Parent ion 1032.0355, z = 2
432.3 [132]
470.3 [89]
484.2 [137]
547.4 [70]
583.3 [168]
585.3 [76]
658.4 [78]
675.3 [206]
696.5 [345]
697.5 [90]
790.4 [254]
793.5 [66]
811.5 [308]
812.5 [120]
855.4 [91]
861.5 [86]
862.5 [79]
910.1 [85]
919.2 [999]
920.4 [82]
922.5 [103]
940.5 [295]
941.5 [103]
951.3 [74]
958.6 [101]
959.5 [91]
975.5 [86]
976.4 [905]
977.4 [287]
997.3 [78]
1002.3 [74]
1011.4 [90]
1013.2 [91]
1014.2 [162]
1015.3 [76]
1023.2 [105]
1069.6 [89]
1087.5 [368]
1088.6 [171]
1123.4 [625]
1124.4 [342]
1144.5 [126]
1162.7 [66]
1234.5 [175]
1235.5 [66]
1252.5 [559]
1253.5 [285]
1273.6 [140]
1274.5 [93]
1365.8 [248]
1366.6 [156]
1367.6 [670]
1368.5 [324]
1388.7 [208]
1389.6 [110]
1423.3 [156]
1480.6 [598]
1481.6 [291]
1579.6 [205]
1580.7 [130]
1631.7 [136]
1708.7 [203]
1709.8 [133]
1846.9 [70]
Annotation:
* 432.3 = y4
* 547.4 = y5
* 675.3 = y6
* 790.4 = y7
* 976.4 = y9
* 1123.4 = y10
* 1252.5 = y11
* 1367.6 = y12
* 1480.6 = y13
* 1579.6 = y14
* 1708.7 = y15
* 975.5 = y17++
* 484.2 = b4
* 583.3 = b5
* 696.5 = b6
* 811.5 = b7
* 940.5 = b8
* 1087.5 = b9
* 1144.5 = b10
* 1273.6 = b11
* 1388.7 = b12
* 1631.7 = b14
* 658.4 = y6-NH3
* 1234.5 = y11-H2O
* 910.1 = y16-H2O++
* 793.5 = b7-H2O
* 922.5 = b8-H2O
* 1069.6 = b9-H2O
* 919.2 = y16++ or y8
* 1023.2 = parent-H2O++
* 697.5 = b6 isotope
* 812.5 = b7 isotope
* 941.5 = b8 isotope
* 977.4 = y9 isotope
* 1088.6 = b9 isotope
* 1124.4 = y10 isotope
* 1253.5 = y11 isotope
* 1274.5 = b11 isotope
* 1368.5 = y12 isotope
* 1389.6 = b12 isotope
* 1481.6 = y13 isotope
* 1580.7 = y14 isotope
* 1709.8 = y15 isotope
Call: IIKEVLDEFGEDQDTLAK
ID confidence: 0.99
Runners-up: none in contention
Formula: C91H147N21O33
Mass error: +4.6 ppm
Share of listed intensity explained: 84%
Cleavages seen: 13 of 17
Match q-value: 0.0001
Precursor neutral mass: 2062.056 Da
Stretches of unproven order: I2-K3, T15-K18

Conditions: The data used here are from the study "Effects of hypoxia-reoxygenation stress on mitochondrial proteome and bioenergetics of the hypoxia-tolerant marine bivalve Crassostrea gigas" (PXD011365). Source organism: Magallana gigas. Proteins were digested with trypsin. Acquired with CID fragmentation. The fragment scans are low resolution (about ±0.5 m/z).